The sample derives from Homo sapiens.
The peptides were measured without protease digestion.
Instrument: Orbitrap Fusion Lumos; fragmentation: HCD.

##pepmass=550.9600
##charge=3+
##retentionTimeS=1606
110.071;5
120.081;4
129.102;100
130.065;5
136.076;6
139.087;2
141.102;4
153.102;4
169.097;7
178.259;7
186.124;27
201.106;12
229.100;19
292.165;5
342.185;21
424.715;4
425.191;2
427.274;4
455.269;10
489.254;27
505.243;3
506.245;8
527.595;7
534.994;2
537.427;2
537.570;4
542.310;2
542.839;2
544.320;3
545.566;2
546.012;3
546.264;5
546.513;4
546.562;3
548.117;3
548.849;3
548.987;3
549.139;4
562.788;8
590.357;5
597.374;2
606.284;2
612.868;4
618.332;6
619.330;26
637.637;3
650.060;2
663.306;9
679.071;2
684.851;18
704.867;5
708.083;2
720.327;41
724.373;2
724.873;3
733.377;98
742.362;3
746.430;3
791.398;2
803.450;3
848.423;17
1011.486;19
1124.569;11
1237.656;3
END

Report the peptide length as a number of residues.
Residue count: 16.

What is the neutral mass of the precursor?
1649.858 Da, i.e. (m/z − 1.00728) × 3.

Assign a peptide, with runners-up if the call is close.
1. GKPMIIYKGGTSREGG 99%

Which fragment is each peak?
y6 606.284
y7 +G 663.306
y8 +G 720.327
y9 +K 848.423
y9 2+ 424.715
y10 +Y 1011.486
y10 2+ 506.245
y11 +I 1124.569
y11 2+ 562.788
y12 +I 1237.656
y12 2+ 619.330
y13 2+ +M 684.851
y14 2+ +P 733.377
y14 3+ 489.254
b2 +GK 186.124
b7 803.450
y14-H2O 2+ 724.373
b2-NH3 169.097
int PM-CO 201.106
int PM 229.100
int YK 292.165
int PMI 342.185
int PMII 455.269
int PMIIY 618.332
int PMIIYK 746.430
immonium Y 136.076
y14-H2O 2+ 13C 724.873